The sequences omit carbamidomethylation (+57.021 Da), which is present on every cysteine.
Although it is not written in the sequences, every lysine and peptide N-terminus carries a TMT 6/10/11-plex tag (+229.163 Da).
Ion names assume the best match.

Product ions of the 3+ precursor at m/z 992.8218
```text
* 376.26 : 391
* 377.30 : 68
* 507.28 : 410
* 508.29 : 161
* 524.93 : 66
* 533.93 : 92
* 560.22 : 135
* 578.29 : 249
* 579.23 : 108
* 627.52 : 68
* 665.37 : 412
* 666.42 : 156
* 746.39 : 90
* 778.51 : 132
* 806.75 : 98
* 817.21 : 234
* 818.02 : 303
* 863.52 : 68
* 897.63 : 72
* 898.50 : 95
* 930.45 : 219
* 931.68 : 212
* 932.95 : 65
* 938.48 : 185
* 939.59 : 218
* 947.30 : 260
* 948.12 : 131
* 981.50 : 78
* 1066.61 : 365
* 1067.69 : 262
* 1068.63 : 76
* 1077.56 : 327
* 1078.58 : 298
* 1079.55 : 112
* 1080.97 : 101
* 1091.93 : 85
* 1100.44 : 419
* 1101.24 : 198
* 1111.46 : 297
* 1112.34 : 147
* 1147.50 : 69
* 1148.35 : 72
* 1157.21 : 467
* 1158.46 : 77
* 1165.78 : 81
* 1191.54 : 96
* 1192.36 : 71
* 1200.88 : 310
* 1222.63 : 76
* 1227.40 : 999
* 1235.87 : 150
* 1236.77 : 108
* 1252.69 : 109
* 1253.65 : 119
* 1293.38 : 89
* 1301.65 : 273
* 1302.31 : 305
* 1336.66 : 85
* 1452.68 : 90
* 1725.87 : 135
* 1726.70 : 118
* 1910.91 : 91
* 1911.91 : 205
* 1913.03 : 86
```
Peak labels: 376.26 y1, 377.30 y1 isotope, 507.28 y2, 508.29 y2 isotope, 533.93 y7²⁺, 560.22 b3, 578.29 y3, 579.23 y3 isotope, 665.37 y4, 666.42 y4 isotope, 746.39 b4, 778.51 y5, 806.75 b12²⁺, 897.63 b14-H2O²⁺, 930.45 b6, 938.48 y6, 1066.61 y7, 1067.69 y7 isotope, 1077.56 b7, 1080.97 y17²⁺, 1100.44 b17²⁺, 1165.78 y8, 1191.54 b19-H2O²⁺ or b19-NH3²⁺, 1235.87 b20²⁺, 1252.69 y9, 1336.66 b10, 1910.91 b15
Leading candidate: CGIWALFGSDDCLSVQCLSAMK [99%]
Modifications: only the fixed ones; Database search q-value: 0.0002; Taxon: Homo sapiens; Precursor neutral mass: 2975.444 Da; Order not fixed by the main ion series: C1-I3, G8-D10, D11-C12

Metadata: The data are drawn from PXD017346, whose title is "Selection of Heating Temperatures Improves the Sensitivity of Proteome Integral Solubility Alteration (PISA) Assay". Source organism: Homo sapiens. The sample: material: cell line lysate. Proteins were digested with trypsin. Recorded with CID fragmentation (instrument: Orbitrap Fusion). Fragment masses are of low resolution, good to about 0.5 m/z.